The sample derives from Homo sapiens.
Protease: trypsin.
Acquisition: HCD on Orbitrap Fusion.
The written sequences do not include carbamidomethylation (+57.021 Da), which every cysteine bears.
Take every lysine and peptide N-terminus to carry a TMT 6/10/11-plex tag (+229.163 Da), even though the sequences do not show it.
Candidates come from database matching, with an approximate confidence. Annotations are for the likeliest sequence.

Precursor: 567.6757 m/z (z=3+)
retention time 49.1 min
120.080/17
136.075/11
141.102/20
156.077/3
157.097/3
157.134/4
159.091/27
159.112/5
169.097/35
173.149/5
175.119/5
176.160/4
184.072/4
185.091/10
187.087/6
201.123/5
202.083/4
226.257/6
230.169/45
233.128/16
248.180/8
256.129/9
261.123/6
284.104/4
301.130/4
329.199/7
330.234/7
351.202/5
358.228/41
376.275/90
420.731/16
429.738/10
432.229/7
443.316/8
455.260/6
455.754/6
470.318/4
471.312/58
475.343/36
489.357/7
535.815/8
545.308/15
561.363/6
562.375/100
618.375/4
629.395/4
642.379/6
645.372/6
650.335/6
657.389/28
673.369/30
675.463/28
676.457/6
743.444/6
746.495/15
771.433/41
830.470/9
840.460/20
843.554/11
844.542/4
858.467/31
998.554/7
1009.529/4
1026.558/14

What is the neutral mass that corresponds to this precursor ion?
The neutral mass is 1700.005 Da, from (m/z − 1.00728) × 3.

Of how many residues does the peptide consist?
11 residues in total.

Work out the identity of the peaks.
141.10,PA-CO internal
157.10,SP-CO internal
159.09,imm. W
169.10,PA internal
184.07,NS-H2O internal
185.09,SP internal
201.12,IS internal
202.08,NS internal
230.17,intact tag
256.13,SPA internal
301.13,WN internal
330.23,a1
358.23,b1
376.28,y1
443.32,a2
471.31,b2
475.34,y2
562.38,y3
629.40,a3
657.39,b3
675.46,y4
743.44,a4
746.50,y5
771.43,b4
830.47,a5
840.46,b5-H2O
843.55,y6
858.47,b5
998.55,a7
1009.53,b7-NH3
1026.56,b7

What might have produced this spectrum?
QIWNSPAISVK
Conf.: secure, 99%